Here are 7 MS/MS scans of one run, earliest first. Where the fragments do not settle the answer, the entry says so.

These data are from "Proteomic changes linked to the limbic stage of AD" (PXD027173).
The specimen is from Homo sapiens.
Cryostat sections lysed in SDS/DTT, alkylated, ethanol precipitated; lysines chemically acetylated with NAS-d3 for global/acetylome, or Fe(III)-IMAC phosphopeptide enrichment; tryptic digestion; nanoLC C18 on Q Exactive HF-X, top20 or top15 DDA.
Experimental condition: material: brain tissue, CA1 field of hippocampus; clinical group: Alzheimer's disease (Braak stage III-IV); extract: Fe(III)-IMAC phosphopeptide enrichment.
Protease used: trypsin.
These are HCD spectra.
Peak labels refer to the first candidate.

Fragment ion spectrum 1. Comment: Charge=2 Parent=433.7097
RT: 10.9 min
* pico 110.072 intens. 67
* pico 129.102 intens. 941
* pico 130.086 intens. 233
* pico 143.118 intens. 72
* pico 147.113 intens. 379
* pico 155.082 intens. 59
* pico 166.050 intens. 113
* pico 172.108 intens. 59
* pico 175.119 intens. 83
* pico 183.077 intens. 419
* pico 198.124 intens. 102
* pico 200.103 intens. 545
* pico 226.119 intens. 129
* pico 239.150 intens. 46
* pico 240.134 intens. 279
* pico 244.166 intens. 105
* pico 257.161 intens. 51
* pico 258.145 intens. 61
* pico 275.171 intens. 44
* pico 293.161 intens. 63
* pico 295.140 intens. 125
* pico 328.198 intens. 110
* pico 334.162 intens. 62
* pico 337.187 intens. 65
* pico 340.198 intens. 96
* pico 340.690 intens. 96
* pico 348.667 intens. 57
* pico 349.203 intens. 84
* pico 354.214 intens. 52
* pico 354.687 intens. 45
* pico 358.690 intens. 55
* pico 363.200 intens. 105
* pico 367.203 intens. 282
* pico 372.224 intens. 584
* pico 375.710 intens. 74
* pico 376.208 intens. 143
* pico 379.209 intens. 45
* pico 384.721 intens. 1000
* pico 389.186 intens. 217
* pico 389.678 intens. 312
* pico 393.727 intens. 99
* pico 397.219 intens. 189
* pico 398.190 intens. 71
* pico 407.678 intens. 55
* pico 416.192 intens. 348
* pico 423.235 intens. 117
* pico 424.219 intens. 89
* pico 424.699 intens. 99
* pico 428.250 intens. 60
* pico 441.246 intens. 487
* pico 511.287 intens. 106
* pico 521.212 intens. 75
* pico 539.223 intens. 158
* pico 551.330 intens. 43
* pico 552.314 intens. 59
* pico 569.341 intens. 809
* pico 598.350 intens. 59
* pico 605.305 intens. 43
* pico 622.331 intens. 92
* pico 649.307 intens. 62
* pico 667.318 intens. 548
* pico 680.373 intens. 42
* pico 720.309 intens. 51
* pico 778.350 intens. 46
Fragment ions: {"y1 +K": 147.113, "y2 +Q": 275.171, "y3 +P": 372.224, "y4 +S[Phospho]": 539.223, "y5 +K": 667.318, "y5 2+": 334.162, "y6 2+ +Q": 398.190, "b2 +AQ": 200.103, "b3 +K": 328.198, "b6 +S[Phospho]PQ": 720.309, "y1-H2O": 129.102, "y1-NH3": 130.086, "y2-H2O": 257.161, "y2-NH3": 258.145, "y3-H2O": 354.214, "y4-H3PO4": 441.246, "y4-H2O": 521.212, "y5-H3PO4": 569.341, "y5-H2O": 649.307, "y6-NH3": 778.350, "y6-H3PO4 2+": 349.203, "y6-H2O 2+": 389.186, "y6-NH3 2+": 389.678, "b2-NH3": 183.077, "b4-H3PO4": 397.219, "b6-H3PO4": 622.331, "a2": 172.108, "p-H3PO4 2+": 384.721, "internal-PQ-CO": 198.124, "internal-PQ": 226.119}
First choice: AQKS[Phospho]PQK
Estimated probability: 0.99
Elemental formula: C33H60N11O14P; Error: -1.2 ppm; Explained intensity: 71%; Cleavages seen: 6 of 6; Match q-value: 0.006; From protein: Band 4.1-like protein 1 (EPB41L1, Q9H4G0); Taxon: Homo sapiens

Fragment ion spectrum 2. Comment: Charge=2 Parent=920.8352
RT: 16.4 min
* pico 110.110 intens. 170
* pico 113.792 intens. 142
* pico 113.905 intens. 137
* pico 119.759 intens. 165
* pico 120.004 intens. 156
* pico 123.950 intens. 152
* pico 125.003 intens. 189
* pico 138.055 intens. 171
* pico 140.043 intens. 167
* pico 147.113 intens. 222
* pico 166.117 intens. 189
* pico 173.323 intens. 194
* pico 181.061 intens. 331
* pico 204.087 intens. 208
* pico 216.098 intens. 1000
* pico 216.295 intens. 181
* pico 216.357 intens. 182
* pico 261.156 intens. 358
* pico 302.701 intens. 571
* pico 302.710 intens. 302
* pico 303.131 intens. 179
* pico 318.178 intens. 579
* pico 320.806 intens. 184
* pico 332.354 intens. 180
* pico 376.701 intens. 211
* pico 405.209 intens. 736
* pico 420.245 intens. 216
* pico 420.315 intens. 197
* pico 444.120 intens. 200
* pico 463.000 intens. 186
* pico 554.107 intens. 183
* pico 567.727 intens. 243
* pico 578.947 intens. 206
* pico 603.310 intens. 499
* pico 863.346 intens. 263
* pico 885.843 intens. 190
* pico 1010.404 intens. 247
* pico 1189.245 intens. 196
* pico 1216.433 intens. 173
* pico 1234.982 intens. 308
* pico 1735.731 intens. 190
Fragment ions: {"y1 +K": 147.113, "y3 +GG": 261.156, "y4 +G": 318.178, "y5 +S": 405.209, "y7 +PT": 603.310, "b2 +SQ": 216.098, "b3 +S": 303.131}
First choice: SQSS[Phospho]DTEQQS[Phospho]PTSGGGK
Estimated probability: 0.50
Runners-up: SQSSDT[Phospho]EQQS[Phospho]PTSGGGK (prob. 0.30); other (prob. 0.20)
The doubt is over which residue is modified.
From protein: Eukaryotic translation initiation factor 4B (EIF4B, P23588); Taxon: Homo sapiens

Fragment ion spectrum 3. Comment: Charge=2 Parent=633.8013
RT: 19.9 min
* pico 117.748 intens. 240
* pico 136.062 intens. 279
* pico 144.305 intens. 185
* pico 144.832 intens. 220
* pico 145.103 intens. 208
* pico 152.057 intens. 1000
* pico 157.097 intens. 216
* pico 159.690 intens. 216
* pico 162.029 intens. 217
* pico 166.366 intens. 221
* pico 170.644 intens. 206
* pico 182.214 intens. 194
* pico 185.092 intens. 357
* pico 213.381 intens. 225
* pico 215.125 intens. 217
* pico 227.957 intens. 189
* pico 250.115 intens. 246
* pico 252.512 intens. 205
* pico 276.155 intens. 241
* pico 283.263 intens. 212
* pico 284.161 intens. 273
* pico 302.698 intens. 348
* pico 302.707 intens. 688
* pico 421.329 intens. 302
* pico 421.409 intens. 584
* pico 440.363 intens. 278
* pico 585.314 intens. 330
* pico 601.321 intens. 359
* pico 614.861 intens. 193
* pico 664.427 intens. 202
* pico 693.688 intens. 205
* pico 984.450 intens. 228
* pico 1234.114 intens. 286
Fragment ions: {"y2 +EK": 276.155, "y5 +PVE": 601.321, "b2 +SP": 185.092, "b3 +V": 284.161, "a2": 157.097}
First choice: SPVSKS[Phospho]PVEEK
Estimated probability: 0.65
Runners-up: SPVS[Phospho]KSPVEEK (prob. 0.25)
The doubt is over which residue is modified.
From protein: Neurofilament medium polypeptide (NEFM, P07197); Taxon: Homo sapiens

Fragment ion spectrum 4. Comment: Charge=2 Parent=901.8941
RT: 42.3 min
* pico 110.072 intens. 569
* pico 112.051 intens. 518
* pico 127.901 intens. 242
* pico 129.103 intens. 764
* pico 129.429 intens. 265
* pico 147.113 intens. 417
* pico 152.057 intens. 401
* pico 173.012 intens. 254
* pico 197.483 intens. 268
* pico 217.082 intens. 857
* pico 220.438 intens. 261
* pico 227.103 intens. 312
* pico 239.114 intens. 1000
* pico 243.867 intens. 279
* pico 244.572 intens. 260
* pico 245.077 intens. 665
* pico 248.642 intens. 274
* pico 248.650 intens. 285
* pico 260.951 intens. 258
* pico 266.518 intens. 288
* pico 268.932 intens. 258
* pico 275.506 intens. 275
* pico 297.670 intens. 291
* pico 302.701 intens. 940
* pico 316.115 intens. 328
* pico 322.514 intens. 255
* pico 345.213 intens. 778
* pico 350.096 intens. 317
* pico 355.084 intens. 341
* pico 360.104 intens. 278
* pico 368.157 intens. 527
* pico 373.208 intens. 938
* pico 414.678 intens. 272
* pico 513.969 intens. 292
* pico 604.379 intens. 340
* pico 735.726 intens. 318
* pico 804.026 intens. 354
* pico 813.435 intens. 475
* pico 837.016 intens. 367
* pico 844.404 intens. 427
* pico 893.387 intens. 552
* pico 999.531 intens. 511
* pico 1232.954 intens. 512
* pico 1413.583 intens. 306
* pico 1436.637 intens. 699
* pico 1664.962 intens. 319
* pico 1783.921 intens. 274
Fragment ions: {"y1 +K": 147.113, "y3 +PE": 373.208, "y7": 813.435, "b2 +HT": 239.114, "b3 +E": 368.157, "y1-H2O": 129.103, "p-NH3 2+": 893.387, "Imm-H": 110.072}
First choice: HTEPNETT[Phospho]PLTEPEK
Estimated probability: 0.60
Runners-up: HTEPNET[Phospho]TPLTEPEK (prob. 0.30)
The doubt is over which residue is modified.
From protein: Neural cell adhesion molecule 1 (NCAM1, P13591); Taxon: Homo sapiens

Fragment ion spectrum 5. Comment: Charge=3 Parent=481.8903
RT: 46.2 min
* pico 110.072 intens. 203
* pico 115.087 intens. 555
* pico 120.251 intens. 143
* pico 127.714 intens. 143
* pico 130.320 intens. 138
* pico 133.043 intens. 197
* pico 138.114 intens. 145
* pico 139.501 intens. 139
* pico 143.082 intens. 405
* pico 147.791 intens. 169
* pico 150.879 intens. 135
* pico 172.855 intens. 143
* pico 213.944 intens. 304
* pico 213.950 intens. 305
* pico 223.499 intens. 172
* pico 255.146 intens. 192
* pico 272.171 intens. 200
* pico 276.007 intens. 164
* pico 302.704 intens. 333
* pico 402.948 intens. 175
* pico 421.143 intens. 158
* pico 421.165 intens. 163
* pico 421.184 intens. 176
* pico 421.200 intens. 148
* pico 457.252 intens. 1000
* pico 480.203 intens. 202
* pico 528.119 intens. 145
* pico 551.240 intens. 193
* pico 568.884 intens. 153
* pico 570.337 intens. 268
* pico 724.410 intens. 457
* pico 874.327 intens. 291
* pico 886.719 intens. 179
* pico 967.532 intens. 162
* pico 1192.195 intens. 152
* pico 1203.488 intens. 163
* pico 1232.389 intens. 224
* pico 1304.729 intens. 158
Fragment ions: {"y2 +PR": 272.171, "y4 +GQ": 457.252, "y5 +L": 570.337, "y7 +PG": 724.410, "b2 +AA": 143.082, "b8": 874.327, "y2-NH3": 255.146, "a2": 115.087, "Imm-H": 110.072, "Imm-C(cam)": 133.043}
First choice: AAC[Carbamidomethyl]LHS[Phospho]PGLGQPR
Estimated probability: 0.90
Elemental formula: C57H95N20O20PS; Error: +0.1 ppm; Explained intensity: 43%; Cleavages seen: 5 of 12; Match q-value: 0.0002; From protein: Adhesion G protein-coupled receptor A1 (ADGRA1, Q86SQ6); Taxon: Homo sapiens

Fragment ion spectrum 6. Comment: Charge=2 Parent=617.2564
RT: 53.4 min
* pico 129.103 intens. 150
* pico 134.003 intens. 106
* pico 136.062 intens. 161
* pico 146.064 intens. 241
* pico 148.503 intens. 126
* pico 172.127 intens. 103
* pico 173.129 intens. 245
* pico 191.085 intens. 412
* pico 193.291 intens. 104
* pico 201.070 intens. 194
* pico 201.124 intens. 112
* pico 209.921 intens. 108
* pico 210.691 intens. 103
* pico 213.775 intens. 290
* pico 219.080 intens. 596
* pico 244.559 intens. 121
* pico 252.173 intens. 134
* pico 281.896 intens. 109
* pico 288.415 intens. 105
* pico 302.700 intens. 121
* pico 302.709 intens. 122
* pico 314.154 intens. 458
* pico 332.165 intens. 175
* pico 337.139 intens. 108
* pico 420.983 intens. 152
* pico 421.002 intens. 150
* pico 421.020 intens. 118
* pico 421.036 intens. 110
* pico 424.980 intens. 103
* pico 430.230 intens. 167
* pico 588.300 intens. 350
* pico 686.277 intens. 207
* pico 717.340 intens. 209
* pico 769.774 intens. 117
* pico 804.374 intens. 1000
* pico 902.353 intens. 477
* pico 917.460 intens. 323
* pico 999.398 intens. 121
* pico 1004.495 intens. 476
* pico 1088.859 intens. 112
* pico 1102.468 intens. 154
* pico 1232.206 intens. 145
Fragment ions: {"y6": 686.277, "y8 +SE": 902.353, "y10 +SI": 1102.468, "b2 +MS": 219.080, "b3 +I": 332.165, "y1-H2O": 129.103, "y4-H3PO4": 430.230, "y6-H3PO4": 588.300, "y7-H3PO4": 717.340, "y8-H3PO4": 804.374, "y9-H3PO4": 917.460, "y10-H3PO4": 1004.495, "b2-H2O": 201.070, "b3-H2O": 314.154, "a2": 191.085, "internal-SI-CO": 173.129, "internal-SI": 201.124}
First choice: MSISEGTVS[Phospho]DK
Estimated probability: 0.95
Elemental formula: C46H81N12O23PS; Error: -1.1 ppm; Explained intensity: 63%; Cleavages seen: 4 of 10; From protein: Microtubule-associated protein 1B (MAP1B, P46821); Taxon: Homo sapiens

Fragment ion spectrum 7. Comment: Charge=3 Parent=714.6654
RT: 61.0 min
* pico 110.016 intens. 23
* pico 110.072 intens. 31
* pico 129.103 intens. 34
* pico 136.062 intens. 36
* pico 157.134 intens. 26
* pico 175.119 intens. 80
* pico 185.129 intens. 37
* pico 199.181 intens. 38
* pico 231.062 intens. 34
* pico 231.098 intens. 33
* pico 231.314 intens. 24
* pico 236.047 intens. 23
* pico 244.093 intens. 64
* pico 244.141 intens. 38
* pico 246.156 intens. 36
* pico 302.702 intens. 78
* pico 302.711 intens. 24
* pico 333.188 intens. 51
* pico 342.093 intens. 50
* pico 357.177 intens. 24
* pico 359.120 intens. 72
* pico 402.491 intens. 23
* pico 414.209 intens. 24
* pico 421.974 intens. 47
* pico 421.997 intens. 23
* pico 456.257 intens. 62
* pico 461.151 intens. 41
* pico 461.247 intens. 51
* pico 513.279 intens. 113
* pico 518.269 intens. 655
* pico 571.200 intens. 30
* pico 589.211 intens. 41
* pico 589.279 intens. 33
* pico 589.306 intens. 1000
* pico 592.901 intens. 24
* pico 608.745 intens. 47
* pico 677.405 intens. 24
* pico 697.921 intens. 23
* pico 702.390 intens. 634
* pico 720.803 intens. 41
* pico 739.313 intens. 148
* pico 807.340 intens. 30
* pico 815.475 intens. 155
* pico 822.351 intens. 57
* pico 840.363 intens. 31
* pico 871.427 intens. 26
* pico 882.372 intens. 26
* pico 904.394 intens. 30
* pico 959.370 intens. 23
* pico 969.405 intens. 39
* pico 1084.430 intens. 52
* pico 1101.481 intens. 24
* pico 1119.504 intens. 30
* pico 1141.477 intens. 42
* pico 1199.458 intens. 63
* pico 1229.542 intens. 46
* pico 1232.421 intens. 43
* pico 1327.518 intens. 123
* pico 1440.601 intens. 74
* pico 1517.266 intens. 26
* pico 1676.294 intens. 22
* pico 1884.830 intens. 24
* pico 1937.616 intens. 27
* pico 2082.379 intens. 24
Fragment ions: {"y1 +R": 175.119, "y2 +A": 246.156, "y3 +S": 333.188, "y4 +Q": 461.247, "y5 +G": 518.269, "y6 +A": 589.306, "y7 +I": 702.390, "y8 +L": 815.475, "b2 +SR": 244.141, "b6": 739.313, "b7 +T": 840.363, "b8 +E": 969.405, "b9 +D": 1084.430, "b10 +D": 1199.458, "b11 +Q": 1327.518, "b12 +L": 1440.601, "b12 2+": 720.803, "b4-H3PO4": 414.209, "b5-H3PO4": 513.279, "b7-H2O": 822.351, "b8-H3PO4": 871.427, "b10-H3PO4": 1101.481, "b11-H3PO4": 1229.542, "internal-IA-CO": 157.134, "internal-IA": 185.129, "internal-DD": 231.062, "internal-TE": 231.098, "internal-DQ": 244.093, "internal-DQL": 357.177, "internal-DDQ": 359.120, "internal-TEDD": 461.151}
First choice: SRTS[Phospho]VQTEDDQLIAGQSAR
Estimated probability: 0.65
Runners-up: SRT[Phospho]SVQTEDDQLIAGQSAR (prob. 0.30)
The doubt is over which residue is modified.